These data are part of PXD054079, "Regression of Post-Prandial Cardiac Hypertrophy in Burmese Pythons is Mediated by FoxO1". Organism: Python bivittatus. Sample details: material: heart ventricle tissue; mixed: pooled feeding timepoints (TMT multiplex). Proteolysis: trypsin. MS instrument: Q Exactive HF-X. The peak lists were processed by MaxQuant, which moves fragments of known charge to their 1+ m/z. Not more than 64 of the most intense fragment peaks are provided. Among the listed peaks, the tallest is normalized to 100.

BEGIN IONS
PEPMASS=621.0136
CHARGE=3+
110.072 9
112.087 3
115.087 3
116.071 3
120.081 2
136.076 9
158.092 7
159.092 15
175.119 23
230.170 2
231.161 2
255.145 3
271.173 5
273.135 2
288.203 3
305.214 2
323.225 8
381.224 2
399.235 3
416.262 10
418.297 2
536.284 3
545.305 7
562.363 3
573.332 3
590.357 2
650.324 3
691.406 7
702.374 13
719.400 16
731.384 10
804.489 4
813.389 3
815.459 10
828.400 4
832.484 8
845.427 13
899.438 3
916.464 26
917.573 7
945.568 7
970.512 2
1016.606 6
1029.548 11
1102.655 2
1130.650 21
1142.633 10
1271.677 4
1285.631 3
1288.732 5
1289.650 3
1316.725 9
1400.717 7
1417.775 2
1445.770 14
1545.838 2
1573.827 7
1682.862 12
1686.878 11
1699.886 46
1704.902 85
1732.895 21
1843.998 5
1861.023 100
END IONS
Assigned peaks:
mz,ion
175.119,y1
288.203,y2
416.262,y3
545.305,y4
731.384,y5
845.427,y6
916.464,y7
1029.548,y8
1142.633,y9
1271.677,y10
1400.717,y11
231.161,b1^2
590.357,b2
719.400,b3
832.484,b4
945.568,b5
1016.606,b6
1130.650,b7
1316.725,b8
1445.770,b9
1573.827,b10
158.092,y1-NH3
271.173,y2-NH3
399.235,y3-NH3
828.400,y6-NH3
899.438,y7-NH3
573.332,b2-NH3
702.374,b3-NH3
815.459,b4-NH3
562.363,a2
691.406,a3
804.489,a4
917.573,a5
1102.655,a7
1288.732,a8
1417.775,a9
1545.838,a10
1861.023,precursor
112.087,R-NH3 immonium
159.092,W immonium
305.214,intact tag
Rank 1: [+304.2071]-REELIANWEQIR (0.99)
Mods: a TMTpro tag on the N-terminus
Calculated mass: 1860.0178 Da
Precursor mass error: +0.6 ppm
Explained intensity: 63%
Bonds covered: 11 of 11
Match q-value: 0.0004
From protein: Spectrin alpha chain, non-erythrocytic 1 (SPTAN1, A0A9F2WB58)
Location: 348-359
Protein's organism: Python bivittatus
Observed mass: 1860.019 Da
Order not shown by the fragments: none